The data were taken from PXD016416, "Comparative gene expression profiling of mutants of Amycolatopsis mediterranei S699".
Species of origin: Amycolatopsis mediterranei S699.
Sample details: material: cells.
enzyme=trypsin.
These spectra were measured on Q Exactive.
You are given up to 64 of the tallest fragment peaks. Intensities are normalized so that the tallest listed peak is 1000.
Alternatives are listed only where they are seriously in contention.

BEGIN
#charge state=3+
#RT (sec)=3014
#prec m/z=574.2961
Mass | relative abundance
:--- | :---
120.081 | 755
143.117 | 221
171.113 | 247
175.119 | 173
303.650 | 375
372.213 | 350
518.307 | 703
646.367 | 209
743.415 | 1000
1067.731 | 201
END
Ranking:
#1 VAEPFFTGEPGAPVFR | probable, 90%
Formula: C82H117N19O22
Intensity explained: 86%
Bonds covered: 5 of 15
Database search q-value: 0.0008
Protein's organism: Amycolatopsis mediterranei
Residues whose order the peaks leave open: V1-A2, E3-E9, G11-A12, P13-F15
Peaks accounted for:
mz,ion
743.415,y7
120.081,imm F
518.307,y4
372.213,y7²⁺
171.113,b2
143.117,a2
646.367,y6
175.119,y1